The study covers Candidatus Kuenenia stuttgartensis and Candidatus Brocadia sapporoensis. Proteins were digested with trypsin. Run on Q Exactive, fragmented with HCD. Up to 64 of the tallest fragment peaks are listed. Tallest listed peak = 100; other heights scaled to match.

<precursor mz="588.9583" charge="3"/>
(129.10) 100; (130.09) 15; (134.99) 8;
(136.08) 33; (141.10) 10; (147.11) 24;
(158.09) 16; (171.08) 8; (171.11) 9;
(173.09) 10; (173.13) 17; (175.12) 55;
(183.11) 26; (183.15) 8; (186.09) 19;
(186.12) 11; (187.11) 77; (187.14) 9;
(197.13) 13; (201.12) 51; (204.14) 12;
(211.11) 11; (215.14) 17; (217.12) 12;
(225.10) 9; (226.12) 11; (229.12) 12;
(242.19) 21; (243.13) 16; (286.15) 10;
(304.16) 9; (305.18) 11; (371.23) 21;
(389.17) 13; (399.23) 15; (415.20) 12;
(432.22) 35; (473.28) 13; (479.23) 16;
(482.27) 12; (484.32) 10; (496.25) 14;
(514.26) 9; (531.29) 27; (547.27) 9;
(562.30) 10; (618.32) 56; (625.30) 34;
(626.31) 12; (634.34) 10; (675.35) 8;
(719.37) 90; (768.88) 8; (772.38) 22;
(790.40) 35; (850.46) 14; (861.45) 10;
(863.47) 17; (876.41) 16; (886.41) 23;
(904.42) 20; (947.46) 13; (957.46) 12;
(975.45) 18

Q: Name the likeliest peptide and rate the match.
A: EVEREFNAATSVQER - very high, 99%

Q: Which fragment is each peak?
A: 175.12 = y1+, 304.16 = y2+, 432.22 = y3+, 531.29 = y4+, 618.32 = y5+, 719.37 = y6+, 790.40 = y7+, 861.45 = y8+, 768.88 = y13++, 229.12 = b2+, 514.26 = b4+, 904.42 = b7+, 975.45 = b8+, 158.09 = y1-NH3+, 415.20 = y3-NH3+, 211.11 = b2-H2O+, 496.25 = b4-H2O+, 625.30 = b5-H2O+, 886.41 = b7-H2O+, 957.46 = b8-H2O+, 479.23 = b8-H2O++, 201.12 = a2+, 947.46 = a8+, 173.09 = AT internal, 186.09 = NA internal, 187.11 = SV internal, 547.27 = REFN internal

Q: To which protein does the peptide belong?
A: Cytochrome c family protein (KsCSTR_29640, Q1Q5N8, Kuenenia stuttgartiensis), residues 45 to 59.

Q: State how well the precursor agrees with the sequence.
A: Calculation gives m/z 588.9552, hence an error of +5.2 ppm.

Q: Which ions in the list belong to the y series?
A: y1, y2, y3, y4, y5, y6, y7, y8 and y13.